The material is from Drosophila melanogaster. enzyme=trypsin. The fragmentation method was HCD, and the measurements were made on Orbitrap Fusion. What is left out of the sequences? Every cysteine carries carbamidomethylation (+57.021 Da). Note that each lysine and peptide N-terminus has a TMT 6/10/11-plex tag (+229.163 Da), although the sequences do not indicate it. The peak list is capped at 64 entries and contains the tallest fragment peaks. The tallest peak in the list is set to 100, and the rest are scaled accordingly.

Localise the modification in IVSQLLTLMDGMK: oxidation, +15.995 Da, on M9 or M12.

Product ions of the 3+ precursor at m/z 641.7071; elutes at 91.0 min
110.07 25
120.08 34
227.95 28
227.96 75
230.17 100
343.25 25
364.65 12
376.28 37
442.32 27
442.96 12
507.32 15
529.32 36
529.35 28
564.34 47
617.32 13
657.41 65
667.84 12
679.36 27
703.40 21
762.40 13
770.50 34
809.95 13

Site: M9. Peptide: IVSQLLTLM[Oxidation]DGMK. What is seen for y2 at 507.32, y3 at 564.34 and y4 at 679.36 fits M9 and does not fit M12.

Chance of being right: 0.99
Peak assignments: 230.17 whole tag, 657.41 b4, 564.34 y3, 376.28 y1, 770.50 b5, 529.35 b3, 442.32 b2, 679.36 y4, 343.25 b1, 507.32 y2, 762.40 y5-CH4SO